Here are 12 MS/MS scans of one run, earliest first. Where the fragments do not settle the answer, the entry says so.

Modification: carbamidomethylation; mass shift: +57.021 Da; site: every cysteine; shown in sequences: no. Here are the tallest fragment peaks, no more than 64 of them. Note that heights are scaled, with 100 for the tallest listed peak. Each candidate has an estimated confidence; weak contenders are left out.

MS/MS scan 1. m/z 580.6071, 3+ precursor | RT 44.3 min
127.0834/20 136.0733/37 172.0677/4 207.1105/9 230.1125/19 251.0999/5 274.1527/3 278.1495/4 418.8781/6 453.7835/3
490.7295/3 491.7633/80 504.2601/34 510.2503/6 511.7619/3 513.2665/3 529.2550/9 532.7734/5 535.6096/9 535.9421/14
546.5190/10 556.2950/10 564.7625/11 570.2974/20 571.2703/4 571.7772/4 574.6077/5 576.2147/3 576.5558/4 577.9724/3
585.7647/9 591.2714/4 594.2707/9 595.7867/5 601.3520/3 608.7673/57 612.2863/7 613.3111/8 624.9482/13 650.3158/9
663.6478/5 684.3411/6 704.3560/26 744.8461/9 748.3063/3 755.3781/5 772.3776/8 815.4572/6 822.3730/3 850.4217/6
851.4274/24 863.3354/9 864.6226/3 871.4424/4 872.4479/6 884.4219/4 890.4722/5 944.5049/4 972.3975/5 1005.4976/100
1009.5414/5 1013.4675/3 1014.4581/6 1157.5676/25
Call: YAQQHVEEAATYAMK
Posterior probability: 0.90
Close rivals: none found
Error: +0.6 ppm
Source protein: 1,4-dihydroxy-6-naphtoate synthase (mqnD, A0A1N5WBY1)
Explained peaks: a(2) = 207.1105; precursor-H2O³⁺ = 574.6077; y(5) = 613.3111; y(6) = 684.3411; y(13)-NH3²⁺ = 744.8461; y(7) = 755.3781; y(8) = 884.4219; y(9) = 1013.4675

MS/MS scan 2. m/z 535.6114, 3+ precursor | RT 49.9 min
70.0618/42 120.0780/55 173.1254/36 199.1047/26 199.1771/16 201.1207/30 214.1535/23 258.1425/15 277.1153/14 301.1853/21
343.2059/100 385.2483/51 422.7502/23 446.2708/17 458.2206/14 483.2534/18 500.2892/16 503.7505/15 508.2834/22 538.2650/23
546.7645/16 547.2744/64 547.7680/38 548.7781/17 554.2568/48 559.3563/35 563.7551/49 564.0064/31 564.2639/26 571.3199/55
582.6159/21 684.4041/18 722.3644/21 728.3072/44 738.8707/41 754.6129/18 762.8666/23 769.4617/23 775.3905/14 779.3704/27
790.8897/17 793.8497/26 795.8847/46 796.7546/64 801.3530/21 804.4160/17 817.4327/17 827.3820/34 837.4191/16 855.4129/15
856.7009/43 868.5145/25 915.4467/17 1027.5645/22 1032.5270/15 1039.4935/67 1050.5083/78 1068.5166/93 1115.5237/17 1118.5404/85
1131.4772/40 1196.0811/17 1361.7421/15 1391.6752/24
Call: TAVNAYITNAPDGGIK
Posterior probability: 0.60
Close rivals: none found
Explained peaks: y(9)-NH3 = 855.4129

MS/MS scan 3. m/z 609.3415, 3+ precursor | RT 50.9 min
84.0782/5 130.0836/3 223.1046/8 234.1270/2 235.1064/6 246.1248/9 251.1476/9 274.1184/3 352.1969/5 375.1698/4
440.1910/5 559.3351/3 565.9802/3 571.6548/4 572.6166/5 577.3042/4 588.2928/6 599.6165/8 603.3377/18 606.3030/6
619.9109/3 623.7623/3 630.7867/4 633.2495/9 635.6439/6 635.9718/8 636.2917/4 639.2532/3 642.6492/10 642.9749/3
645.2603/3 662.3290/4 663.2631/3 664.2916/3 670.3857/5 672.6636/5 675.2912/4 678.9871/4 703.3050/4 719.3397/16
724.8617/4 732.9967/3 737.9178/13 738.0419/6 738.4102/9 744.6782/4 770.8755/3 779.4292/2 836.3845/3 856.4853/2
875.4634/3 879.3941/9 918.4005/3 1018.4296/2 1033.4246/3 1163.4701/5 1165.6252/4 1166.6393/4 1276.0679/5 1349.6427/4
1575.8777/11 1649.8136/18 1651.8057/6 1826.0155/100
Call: LHTPIVPGHEVSGIIEK
Posterior probability: 0.90
Close rivals: none found
Error: -3.9 ppm
Explained peaks: b(2) = 251.1476; b(3) = 352.1969; y(5) = 559.3351; precursor-H2O³⁺ = 603.3377; y(14)²⁺ = 737.9178; y(15)-H2O²⁺ = 779.4292; y(8)-H2O = 856.4853; y(11) = 1165.6252; y(15) = 1575.8777; precursor = 1826.0155

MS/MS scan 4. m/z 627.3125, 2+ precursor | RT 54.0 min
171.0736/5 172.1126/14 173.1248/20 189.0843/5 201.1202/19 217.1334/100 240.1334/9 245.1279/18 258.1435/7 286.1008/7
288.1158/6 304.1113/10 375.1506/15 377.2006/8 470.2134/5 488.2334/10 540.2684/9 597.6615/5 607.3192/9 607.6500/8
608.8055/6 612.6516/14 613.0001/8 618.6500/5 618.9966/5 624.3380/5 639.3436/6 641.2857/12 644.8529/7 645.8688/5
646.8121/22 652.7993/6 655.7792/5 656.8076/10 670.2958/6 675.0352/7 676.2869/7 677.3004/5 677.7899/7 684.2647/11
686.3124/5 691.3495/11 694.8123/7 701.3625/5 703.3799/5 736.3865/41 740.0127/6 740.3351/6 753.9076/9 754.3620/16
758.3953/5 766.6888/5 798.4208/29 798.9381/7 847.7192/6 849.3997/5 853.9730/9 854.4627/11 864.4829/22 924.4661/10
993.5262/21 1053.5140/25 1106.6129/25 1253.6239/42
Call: SIGELISYDEK
Posterior probability: 0.90
Close rivals: none found
Error: -6.6 ppm
Source protein: Chromosome partition protein Smc (smc, A0A1N5U6E7)
Explained peaks: b(2) = 201.1202; b(3)-H2O = 240.1334; b(3) = 258.1435; y(5) = 641.2857; y(6) = 754.3620; y(9) = 1053.5140; precursor = 1253.6239

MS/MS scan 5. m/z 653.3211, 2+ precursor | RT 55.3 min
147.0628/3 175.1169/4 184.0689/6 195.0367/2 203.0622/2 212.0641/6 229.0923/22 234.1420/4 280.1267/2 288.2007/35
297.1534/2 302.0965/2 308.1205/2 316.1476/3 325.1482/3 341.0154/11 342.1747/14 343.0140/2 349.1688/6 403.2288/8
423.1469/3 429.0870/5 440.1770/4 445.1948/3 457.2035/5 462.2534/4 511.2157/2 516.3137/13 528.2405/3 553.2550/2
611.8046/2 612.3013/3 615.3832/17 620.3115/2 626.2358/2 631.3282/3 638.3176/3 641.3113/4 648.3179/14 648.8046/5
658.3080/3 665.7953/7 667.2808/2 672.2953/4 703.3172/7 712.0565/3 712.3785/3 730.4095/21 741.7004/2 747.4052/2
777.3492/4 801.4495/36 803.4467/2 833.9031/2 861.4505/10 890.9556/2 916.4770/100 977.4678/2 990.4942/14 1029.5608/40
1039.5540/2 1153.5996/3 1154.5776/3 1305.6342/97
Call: SDIENVWIDSK
Posterior probability: 0.90
Close rivals: none found
Error: +2.1 ppm
Source protein: Large ribosomal subunit protein eL31 (rpl31e, A0A1N5WUC9)
Explained peaks: b(2) = 203.0622; y(2) = 234.1420; b(3) = 316.1476; y(3) = 349.1688; b(4) = 445.1948; y(4) = 462.2534; b(6) = 658.3080; y(6) = 747.4052; y(7) = 861.4505; y(8) = 990.4942; precursor = 1305.6342

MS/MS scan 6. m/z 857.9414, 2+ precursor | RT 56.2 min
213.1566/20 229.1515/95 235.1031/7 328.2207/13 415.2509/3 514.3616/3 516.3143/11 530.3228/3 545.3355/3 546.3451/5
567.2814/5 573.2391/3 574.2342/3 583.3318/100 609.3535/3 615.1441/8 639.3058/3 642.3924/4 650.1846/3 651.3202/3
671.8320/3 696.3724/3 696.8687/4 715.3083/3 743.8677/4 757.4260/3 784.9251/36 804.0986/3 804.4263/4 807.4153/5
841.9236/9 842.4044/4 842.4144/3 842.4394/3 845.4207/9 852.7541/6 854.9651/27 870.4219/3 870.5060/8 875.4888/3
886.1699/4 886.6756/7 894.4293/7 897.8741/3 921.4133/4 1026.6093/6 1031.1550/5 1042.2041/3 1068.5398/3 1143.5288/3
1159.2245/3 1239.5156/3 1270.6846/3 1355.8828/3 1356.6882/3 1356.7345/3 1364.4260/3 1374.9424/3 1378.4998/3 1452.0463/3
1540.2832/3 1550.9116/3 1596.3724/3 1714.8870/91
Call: LNSMNEGVIDPSIVAR
Posterior probability: 0.90
Close rivals: none found
Error: -2.2 ppm
Source protein: Glutamyl-tRNA(Gln) amidotransferase subunit E (gatE, A0A1R4A958)
Explained peaks: y(5) = 545.3355; y(6) = 642.3924; y(7) = 757.4260; y(8) = 870.5060; y(10) = 1026.6093; precursor = 1714.8870

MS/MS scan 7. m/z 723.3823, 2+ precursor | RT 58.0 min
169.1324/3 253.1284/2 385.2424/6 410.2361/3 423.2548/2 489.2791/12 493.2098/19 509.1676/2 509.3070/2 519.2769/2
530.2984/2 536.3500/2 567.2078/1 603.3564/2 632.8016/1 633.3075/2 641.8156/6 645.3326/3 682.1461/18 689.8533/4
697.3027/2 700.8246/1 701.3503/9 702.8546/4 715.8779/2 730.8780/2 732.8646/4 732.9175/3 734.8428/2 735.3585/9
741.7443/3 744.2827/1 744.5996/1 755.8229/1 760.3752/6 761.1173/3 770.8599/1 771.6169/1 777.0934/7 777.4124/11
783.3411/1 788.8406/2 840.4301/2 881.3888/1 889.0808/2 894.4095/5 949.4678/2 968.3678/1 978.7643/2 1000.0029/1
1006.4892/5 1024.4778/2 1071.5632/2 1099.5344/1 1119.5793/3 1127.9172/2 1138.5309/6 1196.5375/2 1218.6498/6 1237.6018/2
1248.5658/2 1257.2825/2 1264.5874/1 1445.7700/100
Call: QVVLIQMDGDLSK
Posterior probability: 0.90
Close rivals: none found
Error: -6.6 ppm
Source protein: Exosome complex component Rrp41 (rrp41, A0A1R4A5I2)
Explained peaks: b(4)-NH3 = 423.2548; y(5) = 519.2769; b(5)-NH3 = 536.3500; y(9) = 1006.4892; b(10) = 1099.5344; y(10) = 1119.5793; y(11) = 1218.6498; precursor = 1445.7700

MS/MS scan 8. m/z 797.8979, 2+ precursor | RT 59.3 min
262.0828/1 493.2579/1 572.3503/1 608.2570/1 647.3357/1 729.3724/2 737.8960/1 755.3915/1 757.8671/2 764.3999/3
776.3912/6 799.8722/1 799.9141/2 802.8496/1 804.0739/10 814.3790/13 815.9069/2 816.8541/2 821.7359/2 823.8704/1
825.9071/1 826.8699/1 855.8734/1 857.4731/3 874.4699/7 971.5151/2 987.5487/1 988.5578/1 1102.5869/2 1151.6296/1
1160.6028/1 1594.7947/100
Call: ISYEDIGGLSDQLGK
Posterior probability: 0.90
Close rivals: none found
Error: -4.6 ppm
Source protein: CDC48 family ATPase of the AAA+ class (CPM_1373, A0A1N5VHI1)
Explained peaks: b(5) = 608.2570; y(6) = 647.3357; y(9) = 874.4699; y(10) = 987.5487; y(11) = 1102.5869; precursor = 1594.7947

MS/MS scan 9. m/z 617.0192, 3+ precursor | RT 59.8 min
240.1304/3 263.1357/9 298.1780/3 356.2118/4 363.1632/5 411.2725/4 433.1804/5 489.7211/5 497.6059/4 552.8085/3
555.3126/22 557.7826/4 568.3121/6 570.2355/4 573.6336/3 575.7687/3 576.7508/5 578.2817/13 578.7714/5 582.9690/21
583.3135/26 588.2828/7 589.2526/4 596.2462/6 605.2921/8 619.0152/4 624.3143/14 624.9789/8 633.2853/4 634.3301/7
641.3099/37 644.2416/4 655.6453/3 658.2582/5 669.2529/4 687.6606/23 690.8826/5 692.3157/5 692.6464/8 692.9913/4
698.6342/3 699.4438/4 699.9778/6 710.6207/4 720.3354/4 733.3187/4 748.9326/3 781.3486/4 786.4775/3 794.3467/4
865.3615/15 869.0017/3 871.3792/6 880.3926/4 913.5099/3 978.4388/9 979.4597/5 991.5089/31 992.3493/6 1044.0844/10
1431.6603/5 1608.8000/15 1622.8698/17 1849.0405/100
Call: LLEIETNIHSPVVIGSK
Posterior probability: 0.90
Close rivals: none found
Error: +0.1 ppm
Explained peaks: y(13)²⁺ = 690.8826; y(7) = 699.4438; y(8) = 786.4775; y(15) = 1622.8698

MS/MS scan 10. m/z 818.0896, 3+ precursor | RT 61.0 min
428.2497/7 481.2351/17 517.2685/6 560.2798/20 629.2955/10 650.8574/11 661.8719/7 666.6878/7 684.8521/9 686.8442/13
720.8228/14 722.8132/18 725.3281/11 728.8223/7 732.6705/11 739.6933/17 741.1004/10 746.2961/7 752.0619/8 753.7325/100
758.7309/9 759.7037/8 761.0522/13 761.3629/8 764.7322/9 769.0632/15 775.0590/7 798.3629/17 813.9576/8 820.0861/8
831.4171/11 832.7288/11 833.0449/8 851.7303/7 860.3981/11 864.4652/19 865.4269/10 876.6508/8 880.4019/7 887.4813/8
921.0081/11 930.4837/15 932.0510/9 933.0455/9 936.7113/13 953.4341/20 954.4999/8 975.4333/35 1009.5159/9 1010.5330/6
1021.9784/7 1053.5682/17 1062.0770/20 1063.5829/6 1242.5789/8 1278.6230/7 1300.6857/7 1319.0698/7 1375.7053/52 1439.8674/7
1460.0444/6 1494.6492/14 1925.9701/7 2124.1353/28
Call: EAEPNAITLGRPENIEDLETIK
Posterior probability: 0.60
Close rivals: none found
Explained peaks: y(15)²⁺ = 864.4652; y(16)²⁺ = 921.0081; y(19)-NH3²⁺ = 1053.5682; y(19)²⁺ = 1062.0770; y(11) = 1300.6857

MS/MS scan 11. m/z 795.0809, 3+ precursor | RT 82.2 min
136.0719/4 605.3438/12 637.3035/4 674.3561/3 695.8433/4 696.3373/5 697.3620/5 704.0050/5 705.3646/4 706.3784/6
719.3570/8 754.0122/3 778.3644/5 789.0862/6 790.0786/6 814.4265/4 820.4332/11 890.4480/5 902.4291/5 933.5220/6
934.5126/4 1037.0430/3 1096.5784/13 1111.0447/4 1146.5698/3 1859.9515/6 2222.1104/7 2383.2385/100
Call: IATDGMGNLITSIYLNTPGYLR
Posterior probability: 0.60
Close rivals: none found
Explained peaks: y(5) = 605.3438; y(6) = 706.3784; precursor-H2O³⁺ = 789.0862; y(7) = 820.4332; y(8) = 933.5220; y(9) = 1096.5784; precursor = 2383.2385

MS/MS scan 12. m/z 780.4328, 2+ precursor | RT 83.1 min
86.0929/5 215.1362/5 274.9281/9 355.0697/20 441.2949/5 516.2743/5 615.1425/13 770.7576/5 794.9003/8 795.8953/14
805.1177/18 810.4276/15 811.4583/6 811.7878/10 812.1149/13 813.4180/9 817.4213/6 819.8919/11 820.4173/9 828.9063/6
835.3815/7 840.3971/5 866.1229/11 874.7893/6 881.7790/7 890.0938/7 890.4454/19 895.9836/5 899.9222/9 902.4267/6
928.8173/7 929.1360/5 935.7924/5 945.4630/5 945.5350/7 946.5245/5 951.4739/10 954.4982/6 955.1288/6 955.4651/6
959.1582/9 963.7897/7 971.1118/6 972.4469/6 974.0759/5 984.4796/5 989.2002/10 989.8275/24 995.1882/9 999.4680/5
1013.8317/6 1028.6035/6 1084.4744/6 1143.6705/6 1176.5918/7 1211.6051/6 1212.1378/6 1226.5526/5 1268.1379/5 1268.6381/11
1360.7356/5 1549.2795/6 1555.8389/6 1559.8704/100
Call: GPVYVVLETLNDLK
Posterior probability: 0.60
Close rivals: none found
Explained peaks: b(5) = 516.2743; y(8) = 945.5350; y(10) = 1143.6705; precursor = 1559.8704

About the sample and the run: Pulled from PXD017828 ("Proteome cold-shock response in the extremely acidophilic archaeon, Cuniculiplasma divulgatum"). Sample: Cuniculiplasma divulgatum. Sample conditions: strain: S5 (JCM 30642T); material: cells; medium: modified DSMZ medium 88. Proteolysis was carried out with trypsin.